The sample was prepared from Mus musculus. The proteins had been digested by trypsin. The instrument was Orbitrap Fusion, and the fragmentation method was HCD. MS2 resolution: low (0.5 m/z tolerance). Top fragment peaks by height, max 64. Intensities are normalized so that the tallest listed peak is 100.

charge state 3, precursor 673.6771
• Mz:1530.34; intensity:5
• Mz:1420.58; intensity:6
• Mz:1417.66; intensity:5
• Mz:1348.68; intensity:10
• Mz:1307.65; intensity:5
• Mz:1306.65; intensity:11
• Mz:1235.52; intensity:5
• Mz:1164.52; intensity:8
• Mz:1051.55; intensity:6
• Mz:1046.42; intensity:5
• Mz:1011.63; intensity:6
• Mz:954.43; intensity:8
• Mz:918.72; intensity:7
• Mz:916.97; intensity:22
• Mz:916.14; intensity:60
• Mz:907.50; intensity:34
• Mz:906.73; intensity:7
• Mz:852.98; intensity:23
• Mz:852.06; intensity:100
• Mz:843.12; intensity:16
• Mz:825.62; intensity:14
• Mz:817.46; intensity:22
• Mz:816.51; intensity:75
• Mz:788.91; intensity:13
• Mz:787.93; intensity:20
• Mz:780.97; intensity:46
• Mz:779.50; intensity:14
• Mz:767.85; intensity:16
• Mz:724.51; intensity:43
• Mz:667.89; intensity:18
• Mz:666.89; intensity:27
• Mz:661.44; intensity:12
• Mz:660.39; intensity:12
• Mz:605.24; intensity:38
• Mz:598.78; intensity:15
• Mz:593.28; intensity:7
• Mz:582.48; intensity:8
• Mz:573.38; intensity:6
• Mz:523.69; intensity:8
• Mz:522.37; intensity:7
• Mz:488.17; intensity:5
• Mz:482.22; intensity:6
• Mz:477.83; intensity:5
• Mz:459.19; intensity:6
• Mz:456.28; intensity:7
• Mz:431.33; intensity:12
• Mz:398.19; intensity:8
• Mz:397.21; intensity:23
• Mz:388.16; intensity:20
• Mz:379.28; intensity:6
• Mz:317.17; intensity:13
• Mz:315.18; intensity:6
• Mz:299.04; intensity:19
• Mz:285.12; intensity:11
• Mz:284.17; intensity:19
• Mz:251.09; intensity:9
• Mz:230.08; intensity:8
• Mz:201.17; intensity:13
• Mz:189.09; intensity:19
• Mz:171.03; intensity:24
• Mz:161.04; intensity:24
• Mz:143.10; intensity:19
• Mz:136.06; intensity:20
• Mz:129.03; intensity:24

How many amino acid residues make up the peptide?
The peptide has 18 residues.

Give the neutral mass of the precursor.
2018.009 Da, which is the difference m/z − 1.00728 multiplied by 3.

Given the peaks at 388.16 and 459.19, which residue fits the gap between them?
The spacing of 71.03 matches alanine (A), whose residue mass is 71.04.

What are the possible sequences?
1. STQAALDSAYRELTDLHK (almost certain)

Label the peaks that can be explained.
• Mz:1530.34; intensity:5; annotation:unknown
• Mz:1420.58; intensity:6; annotation:unknown
• Mz:1417.66; intensity:5; annotation:unknown
• Mz:1348.68; intensity:10; annotation:unknown
• Mz:1307.65; intensity:5; annotation:unknown
• Mz:1306.65; intensity:11; annotation:unknown
• Mz:1235.52; intensity:5; annotation:unknown
• Mz:1164.52; intensity:8; annotation:b11
• Mz:1051.55; intensity:6; annotation:unknown
• Mz:1046.42; intensity:5; annotation:unknown
• Mz:1011.63; intensity:6; annotation:y8
• Mz:954.43; intensity:8; annotation:unknown
• Mz:918.72; intensity:7; annotation:unknown
• Mz:916.97; intensity:22; annotation:unknown
• Mz:916.14; intensity:60; annotation:y16^2+
• Mz:907.50; intensity:34; annotation:unknown
• Mz:906.73; intensity:7; annotation:unknown
• Mz:852.98; intensity:23; annotation:unknown
• Mz:852.06; intensity:100; annotation:y15^2+
• Mz:843.12; intensity:16; annotation:y15-H2O^2+
• Mz:825.62; intensity:14; annotation:unknown
• Mz:817.46; intensity:22; annotation:unknown
• Mz:816.51; intensity:75; annotation:y14^2+
• Mz:788.91; intensity:13; annotation:unknown
• Mz:787.93; intensity:20; annotation:unknown
• Mz:780.97; intensity:46; annotation:y13^2+
• Mz:779.50; intensity:14; annotation:unknown
• Mz:767.85; intensity:16; annotation:unknown
• Mz:724.51; intensity:43; annotation:y12^2+
• Mz:667.89; intensity:18; annotation:unknown
• Mz:666.89; intensity:27; annotation:y11^2+
• Mz:661.44; intensity:12; annotation:unknown
• Mz:660.39; intensity:12; annotation:unknown
• Mz:605.24; intensity:38; annotation:y16-H2O^3+
• Mz:598.78; intensity:15; annotation:unknown
• Mz:593.28; intensity:7; annotation:unknown
• Mz:582.48; intensity:8; annotation:unknown
• Mz:573.38; intensity:6; annotation:unknown
• Mz:523.69; intensity:8; annotation:unknown
• Mz:522.37; intensity:7; annotation:unknown
• Mz:488.17; intensity:5; annotation:unknown
• Mz:482.22; intensity:6; annotation:unknown
• Mz:477.83; intensity:5; annotation:unknown
• Mz:459.19; intensity:6; annotation:b5
• Mz:456.28; intensity:7; annotation:unknown
• Mz:431.33; intensity:12; annotation:unknown
• Mz:398.19; intensity:8; annotation:y3 13C
• Mz:397.21; intensity:23; annotation:y3
• Mz:388.16; intensity:20; annotation:b4
• Mz:379.28; intensity:6; annotation:y3-H2O
• Mz:317.17; intensity:13; annotation:b3
• Mz:315.18; intensity:6; annotation:unknown
• Mz:299.04; intensity:19; annotation:b3-H2O
• Mz:285.12; intensity:11; annotation:unknown
• Mz:284.17; intensity:19; annotation:y2
• Mz:251.09; intensity:9; annotation:unknown
• Mz:230.08; intensity:8; annotation:unknown
• Mz:201.17; intensity:13; annotation:unknown
• Mz:189.09; intensity:19; annotation:b2
• Mz:171.03; intensity:24; annotation:b2-H2O
• Mz:161.04; intensity:24; annotation:a2
• Mz:143.10; intensity:19; annotation:unknown
• Mz:136.06; intensity:20; annotation:immonium Y
• Mz:129.03; intensity:24; annotation:y1-H2O

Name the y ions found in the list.
y2, y3, y8, y11, y12, y13, y14, y15 and y16.

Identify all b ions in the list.
b2, b3, b4, b5 and b11.

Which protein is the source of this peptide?
TATA element modulatory factor (Tmf1, B9EKI3), residues 653 to 670.